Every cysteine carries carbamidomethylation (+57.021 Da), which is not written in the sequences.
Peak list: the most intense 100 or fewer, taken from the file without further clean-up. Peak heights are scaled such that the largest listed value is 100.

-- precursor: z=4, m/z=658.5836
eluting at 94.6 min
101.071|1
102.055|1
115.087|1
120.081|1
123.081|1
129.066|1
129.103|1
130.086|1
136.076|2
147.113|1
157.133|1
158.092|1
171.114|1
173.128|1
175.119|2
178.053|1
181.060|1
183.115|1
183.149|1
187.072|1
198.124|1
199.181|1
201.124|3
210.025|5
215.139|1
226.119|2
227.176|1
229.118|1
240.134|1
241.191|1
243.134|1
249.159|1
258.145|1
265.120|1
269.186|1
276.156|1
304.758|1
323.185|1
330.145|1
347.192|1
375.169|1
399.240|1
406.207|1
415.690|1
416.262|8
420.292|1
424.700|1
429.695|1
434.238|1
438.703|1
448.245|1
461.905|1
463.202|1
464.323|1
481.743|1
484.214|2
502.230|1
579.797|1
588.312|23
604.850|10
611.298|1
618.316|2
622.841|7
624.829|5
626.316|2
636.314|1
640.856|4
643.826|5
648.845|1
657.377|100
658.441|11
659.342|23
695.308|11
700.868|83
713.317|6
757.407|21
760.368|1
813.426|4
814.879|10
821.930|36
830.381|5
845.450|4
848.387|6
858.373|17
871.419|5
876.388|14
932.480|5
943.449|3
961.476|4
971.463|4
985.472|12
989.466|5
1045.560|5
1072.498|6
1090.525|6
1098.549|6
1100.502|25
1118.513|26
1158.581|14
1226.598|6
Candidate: ESERPNYLELPQPVRYEDIQR
Match probability: 90%
Precursor mass error: -1.4 ppm; Explained intensity: 56%; Neutral mass: 2630.305 Da
Assigned peaks:
imm(Q) 101.071
a1 102.055
imm(Y) 136.076
y1-17 158.092
y1 175.119
int PQ-28 198.124
int DI-28 201.124
int LE-28 215.139
int PQ 226.119
int DI 229.118
int LE 243.134
int PNY 375.169
y3-17 399.240
y3 416.262
b7-18^2+ 429.695
y7-17^2+ 481.743
b4-18 484.214
b4 502.230
y9-17^2+ 579.797
y9^2+ 588.312
y10-17^2+ 643.826
b6-18 695.308
y11^2+ 700.868
b6 713.317
y12^2+ 757.407
y13-17^2+ 813.426
y13^2+ 821.930
a7 848.387
b7-18 858.373
b7 876.388
y7-18 961.476
b8-18 971.463
b8 989.466
b9-18 1100.502
b9 1118.513
y9-17 1158.581

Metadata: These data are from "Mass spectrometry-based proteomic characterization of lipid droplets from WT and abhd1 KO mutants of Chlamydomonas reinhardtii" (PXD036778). Sample: Chlamydomonas reinhardtii. Sample conditions: material: isolated lipid droplets; treatment: nitrogen starvation; genotype: abhd1-1 knockout. Digestion enzyme: trypsin. Acquisition was done on Q Exactive HF.